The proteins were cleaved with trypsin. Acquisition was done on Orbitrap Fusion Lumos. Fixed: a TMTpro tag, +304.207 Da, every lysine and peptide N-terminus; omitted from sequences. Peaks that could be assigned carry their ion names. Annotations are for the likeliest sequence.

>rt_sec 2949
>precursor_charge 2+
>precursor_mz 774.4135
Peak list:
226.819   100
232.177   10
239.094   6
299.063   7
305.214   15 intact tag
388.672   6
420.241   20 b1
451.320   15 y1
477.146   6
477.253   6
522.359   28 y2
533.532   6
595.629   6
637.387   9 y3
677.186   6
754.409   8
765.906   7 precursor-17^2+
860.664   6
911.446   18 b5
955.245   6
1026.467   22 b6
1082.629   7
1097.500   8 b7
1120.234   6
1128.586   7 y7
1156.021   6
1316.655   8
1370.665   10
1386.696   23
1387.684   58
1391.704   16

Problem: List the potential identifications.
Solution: N(+0.98)TNFEDAK
Reliability: 99%

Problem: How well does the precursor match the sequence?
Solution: The computed m/z is 774.4135; the error is therefore 0.0 ppm.

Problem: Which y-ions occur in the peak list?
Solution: y1, y2, y3 and y7.